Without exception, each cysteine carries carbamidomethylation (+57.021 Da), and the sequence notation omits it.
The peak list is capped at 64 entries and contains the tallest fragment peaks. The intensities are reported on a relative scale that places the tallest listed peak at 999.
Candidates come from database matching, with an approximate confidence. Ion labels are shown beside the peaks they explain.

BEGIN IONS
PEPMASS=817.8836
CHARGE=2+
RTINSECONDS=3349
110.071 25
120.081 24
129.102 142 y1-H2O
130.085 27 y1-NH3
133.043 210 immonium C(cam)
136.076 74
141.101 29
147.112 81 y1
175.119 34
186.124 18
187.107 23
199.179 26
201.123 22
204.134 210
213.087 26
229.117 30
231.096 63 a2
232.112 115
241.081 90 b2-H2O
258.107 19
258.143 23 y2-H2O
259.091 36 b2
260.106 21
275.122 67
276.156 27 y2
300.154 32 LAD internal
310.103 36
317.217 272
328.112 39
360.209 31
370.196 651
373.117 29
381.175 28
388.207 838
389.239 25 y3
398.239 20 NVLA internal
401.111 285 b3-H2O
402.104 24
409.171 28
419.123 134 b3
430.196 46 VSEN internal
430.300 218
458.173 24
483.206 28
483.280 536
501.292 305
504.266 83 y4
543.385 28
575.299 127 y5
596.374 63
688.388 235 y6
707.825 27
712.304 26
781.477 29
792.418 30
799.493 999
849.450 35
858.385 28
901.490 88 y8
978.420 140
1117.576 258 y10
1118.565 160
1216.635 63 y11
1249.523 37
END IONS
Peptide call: EECVSENVLADIEK
Certainty: almost certain
Modified residues: only the fixed ones; Precursor error: +1.3 ppm; Matched intensity: 28%; Bonds covered: 10 of 13; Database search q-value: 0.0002; Stretches of unproven order: S5-E6, N7-V8

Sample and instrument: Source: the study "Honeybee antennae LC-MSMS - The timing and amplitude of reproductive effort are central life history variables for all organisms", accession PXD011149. The sample originates from Apis mellifera. The protease used was trypsin. For these measurements the instrument was Q Exactive.